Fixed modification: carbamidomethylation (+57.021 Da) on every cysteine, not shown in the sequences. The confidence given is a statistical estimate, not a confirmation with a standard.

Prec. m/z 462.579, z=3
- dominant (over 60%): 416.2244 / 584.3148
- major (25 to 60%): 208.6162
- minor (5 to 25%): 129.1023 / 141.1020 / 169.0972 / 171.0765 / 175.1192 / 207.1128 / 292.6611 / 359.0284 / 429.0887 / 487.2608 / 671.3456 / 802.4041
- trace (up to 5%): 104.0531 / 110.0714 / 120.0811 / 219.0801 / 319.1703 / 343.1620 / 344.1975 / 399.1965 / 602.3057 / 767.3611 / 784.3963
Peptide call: MKLNDLSPAPGSR - 99%
PTMs: none; Monoisotopic mass: 1384.7133 Da; Share of listed intensity explained: 74%; Bonds covered: 5 of 12; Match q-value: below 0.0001; From protein: Large ribosomal subunit protein uL15 (rplO, Q88QL6); Protein positions: 1-13; Species: Pseudomonas putida; Stretches of unproven order: M1-L6, P8-A9, G11-S12
Explained peaks: 104.0531 M immonium, 141.1020 int(PA-CO), 169.0972 int(PA), 175.1192 y1, 208.6162 y4²⁺, 292.6611 y6²⁺, 319.1703 y3, 343.1620 int(LND), 399.1965 y4-NH3, 416.2244 y4, 584.3148 y6, 671.3456 y7, 784.3963 b7-H2O, 802.4041 b7

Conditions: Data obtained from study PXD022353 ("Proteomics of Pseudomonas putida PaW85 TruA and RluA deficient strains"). The sample was taken from Pseudomonas putida KT2440. Sample details: strain: PaW85 (KT2440 isogenic); material: whole cells; genotype: rluA deletion; medium: M9 glucose + casamino acids; time: mid-log phase. Proteins were proteolysed with trypsin. Source instrument: LTQ Orbitrap XL.